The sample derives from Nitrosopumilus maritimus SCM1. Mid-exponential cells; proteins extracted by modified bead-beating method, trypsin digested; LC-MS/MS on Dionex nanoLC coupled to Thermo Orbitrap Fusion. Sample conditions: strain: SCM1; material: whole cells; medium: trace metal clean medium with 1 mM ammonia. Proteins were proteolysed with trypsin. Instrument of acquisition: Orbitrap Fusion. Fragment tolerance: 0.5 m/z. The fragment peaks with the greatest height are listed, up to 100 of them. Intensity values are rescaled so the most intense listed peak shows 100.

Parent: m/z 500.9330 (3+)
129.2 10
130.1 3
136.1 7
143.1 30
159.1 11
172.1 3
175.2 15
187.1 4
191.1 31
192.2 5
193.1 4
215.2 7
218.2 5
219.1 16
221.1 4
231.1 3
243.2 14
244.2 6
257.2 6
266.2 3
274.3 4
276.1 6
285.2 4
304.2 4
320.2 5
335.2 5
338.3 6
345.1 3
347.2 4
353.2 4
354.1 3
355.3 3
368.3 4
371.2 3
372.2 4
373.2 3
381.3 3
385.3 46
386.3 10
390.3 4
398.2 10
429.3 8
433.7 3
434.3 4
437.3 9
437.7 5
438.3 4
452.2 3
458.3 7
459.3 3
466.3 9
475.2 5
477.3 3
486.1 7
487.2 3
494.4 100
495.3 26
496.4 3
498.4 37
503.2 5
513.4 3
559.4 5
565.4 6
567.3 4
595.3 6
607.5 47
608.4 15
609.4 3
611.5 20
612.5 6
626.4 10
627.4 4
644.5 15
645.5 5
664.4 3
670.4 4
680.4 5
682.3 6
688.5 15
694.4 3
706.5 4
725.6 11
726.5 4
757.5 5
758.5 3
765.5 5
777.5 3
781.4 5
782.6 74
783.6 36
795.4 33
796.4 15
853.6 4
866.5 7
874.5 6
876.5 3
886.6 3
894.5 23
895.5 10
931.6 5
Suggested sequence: ISHQVDDVLGYVR (99%)
Modifications: none
Molecular formula: C66H105N19O21
Cleavages seen: 11 of 12
Protein match: Histidine kinase (Nmar_0189, A9A1W4)
Residues: 433-445
Taxon: Nitrosopumilus maritimus
Precursor neutral mass: 1499.777 Da
Peaks accounted for: 136.1 (immonium Y), 175.2 (y1), 219.1 (y3^2), 274.3 (y2), 320.2 (b3-H2O), 338.3 (b3), 398.2 (b7^2), 437.3 (y3), 466.3 (b4), 494.4 (y4), 495.3 (y4+i), 565.4 (b5), 607.5 (y5), 608.4 (y5+i), 680.4 (b6), 694.4 (y12^2), 706.5 (y6), 795.4 (b7), 796.4 (b7+i), 894.5 (b8), 895.5 (b8+i)